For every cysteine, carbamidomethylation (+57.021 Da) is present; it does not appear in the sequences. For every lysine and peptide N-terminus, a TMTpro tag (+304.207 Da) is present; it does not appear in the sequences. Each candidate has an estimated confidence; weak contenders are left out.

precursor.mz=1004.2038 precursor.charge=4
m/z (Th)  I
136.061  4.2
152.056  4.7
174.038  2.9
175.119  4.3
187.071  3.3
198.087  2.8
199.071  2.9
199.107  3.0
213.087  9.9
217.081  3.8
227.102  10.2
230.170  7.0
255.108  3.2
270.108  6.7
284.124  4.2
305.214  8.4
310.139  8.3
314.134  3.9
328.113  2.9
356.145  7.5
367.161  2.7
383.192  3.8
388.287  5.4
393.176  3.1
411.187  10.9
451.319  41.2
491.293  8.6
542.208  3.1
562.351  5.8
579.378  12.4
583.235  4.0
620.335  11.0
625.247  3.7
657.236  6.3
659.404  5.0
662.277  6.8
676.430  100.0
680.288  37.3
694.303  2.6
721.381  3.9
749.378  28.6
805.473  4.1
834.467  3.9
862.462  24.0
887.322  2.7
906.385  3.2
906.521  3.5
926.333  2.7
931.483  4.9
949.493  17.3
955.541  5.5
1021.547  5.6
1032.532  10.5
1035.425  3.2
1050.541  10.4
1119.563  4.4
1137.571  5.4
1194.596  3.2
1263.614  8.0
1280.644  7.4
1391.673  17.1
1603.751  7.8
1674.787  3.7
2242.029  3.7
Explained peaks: 451.319 = y1 +K | 579.378 = y2 +Q | 676.430 = y3 +P | 805.473 = y4 +E | 906.521 = y5 +T | 1021.547 = y6 +D | 2242.029 = y18 | 491.293 = b1 +W | 620.335 = b2 +E | 749.378 = b3 +E | 862.462 = b4 +L | 949.493 = b5 +S | 1050.541 = b6 +T | 1137.571 = b7 +S | 1194.596 = b8 +G | 562.351 = y2-NH3 | 659.404 = y3-NH3 | 931.483 = b5-H2O | 1032.532 = b6-H2O | 1119.563 = b7-H2O | 1263.614 = b9-H3PO4 | 1391.673 = b10-H3PO4 | 1603.751 = b12-H3PO4 | 1674.787 = b13-H3PO4 | 721.381 = a3 | 834.467 = a4 | 187.071 = internal DA | 199.071 = internal DT-H2O | 199.107 = internal TP | 213.087 = internal PD | 217.081 = internal DT | 227.102 = internal PE | 270.108 = internal PGD | 284.124 = internal PDA | 310.139 = internal PPD | 314.134 = internal PDT | 356.145 = internal PEE | 367.161 = internal PGDP | 411.187 = internal PPDT | 542.208 = internal PEEGE | 583.235 = internal PDTPGD | 625.247 = internal PGDPEE | 657.236 = internal PEEGED | 305.214 = intact tag
Call: WEELSTSGS(+79.97)QPDAPPDTPGDPEEGEDTEPQK (prob. 95%)
Formula: C155[13C]14H256N37[15N]4O69P
Error: -0.3 ppm
Backbone bonds with an ion: 15 of 30
Protein match: Bifunctional polynucleotide phosphatase/kinase (Pnkp, Q9JLV6)
Residues: 106-136
Protein's organism: Mus musculus
Order not shown by the fragments: S9-A13, P14-E25

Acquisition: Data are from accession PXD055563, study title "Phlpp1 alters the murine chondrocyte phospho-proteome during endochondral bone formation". The specimen is from Mus musculus. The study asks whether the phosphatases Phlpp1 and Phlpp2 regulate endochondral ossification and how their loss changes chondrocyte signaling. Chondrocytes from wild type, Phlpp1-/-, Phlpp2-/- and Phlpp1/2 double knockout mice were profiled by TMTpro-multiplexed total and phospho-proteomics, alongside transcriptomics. Digested with trypsin. Instrument used: Orbitrap Fusion Lumos.